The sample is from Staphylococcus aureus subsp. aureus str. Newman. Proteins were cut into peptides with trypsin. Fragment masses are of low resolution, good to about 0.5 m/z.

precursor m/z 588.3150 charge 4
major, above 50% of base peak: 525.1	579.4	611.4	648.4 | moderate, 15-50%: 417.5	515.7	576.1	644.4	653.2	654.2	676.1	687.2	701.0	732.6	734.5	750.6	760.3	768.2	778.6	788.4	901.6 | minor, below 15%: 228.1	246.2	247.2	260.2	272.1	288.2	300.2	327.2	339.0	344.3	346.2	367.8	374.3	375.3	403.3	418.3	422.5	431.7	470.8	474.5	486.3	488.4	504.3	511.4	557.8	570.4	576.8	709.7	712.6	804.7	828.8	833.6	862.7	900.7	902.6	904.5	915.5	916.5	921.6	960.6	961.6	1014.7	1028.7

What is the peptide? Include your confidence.
QYVQSGDYHNILVVGADK(+8)LSK(+8) (confidence 0.99)

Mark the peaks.
246.2 is y4^2, 367.8 is y7^2, 417.5 is y8^2, 470.8 is y13^3, 525.1 is y14^3, 611.4 is y17^3, 644.4 is b11-18^2, 653.2 is b11^2, 654.2 is y18^3, 687.2 is y19^3, 701.0 is b12-18^2, 709.7 is b12^2, 734.5 is y7, 750.6 is b13-18^2, 760.3 is b7-18, 833.6 is y8, 915.5 is y9-17, 916.5 is y17^2